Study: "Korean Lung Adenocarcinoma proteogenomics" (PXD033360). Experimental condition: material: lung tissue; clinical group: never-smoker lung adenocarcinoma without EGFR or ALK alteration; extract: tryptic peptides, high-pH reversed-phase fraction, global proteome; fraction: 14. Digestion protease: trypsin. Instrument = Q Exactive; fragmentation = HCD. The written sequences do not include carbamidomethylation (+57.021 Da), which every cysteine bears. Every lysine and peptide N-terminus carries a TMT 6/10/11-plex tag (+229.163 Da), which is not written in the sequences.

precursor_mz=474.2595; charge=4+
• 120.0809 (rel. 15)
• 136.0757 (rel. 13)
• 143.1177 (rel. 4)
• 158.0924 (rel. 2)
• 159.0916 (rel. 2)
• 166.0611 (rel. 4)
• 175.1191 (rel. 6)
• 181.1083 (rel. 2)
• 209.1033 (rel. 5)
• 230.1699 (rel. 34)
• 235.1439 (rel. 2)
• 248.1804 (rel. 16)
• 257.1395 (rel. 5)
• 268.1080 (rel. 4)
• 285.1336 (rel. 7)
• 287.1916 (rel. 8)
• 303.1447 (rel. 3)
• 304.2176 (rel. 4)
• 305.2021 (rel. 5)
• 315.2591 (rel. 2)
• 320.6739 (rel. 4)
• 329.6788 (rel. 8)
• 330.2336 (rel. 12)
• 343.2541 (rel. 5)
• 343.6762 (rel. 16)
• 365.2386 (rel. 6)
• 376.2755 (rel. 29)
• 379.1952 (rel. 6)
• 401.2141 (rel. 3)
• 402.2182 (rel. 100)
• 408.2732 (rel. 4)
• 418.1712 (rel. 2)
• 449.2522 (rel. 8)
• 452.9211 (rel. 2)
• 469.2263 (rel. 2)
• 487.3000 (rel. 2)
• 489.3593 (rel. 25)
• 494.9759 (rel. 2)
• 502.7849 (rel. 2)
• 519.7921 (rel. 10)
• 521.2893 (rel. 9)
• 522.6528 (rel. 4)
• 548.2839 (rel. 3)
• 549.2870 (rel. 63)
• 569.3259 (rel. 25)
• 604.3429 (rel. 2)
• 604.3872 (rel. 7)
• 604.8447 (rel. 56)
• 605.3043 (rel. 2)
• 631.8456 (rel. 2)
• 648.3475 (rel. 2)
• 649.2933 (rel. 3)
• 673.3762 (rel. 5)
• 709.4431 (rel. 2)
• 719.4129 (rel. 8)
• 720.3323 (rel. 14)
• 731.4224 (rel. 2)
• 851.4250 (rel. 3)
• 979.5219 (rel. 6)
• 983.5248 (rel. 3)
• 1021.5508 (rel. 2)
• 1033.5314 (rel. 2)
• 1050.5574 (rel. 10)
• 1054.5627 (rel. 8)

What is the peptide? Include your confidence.
GN(+0.98)FHAVYRDDLK, 0.99

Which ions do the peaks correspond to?
120.0809 imm(F) | 136.0757 imm(Y) | 181.1083 int(HA-CO) | 209.1033 int(HA) | 230.1699 cleaved tag | 257.1395 int(FH-CO) | 285.1336 int(FH) | 287.1916 b1 | 343.6762 b4^2 | 376.2755 y1 | 379.1952 b5^2 | 402.2182 b2 | 449.2522 y9^3 | 469.2263 b10^3 | 489.3593 y2 | 519.7921 y6^2 | 521.2893 a3 | 549.2870 b3 | 569.3259 y7^2 | 604.3872 y3 | 604.8447 y8^2 | 673.3762 y9^2 | 719.4129 y4 | 1021.5508 y6-NH3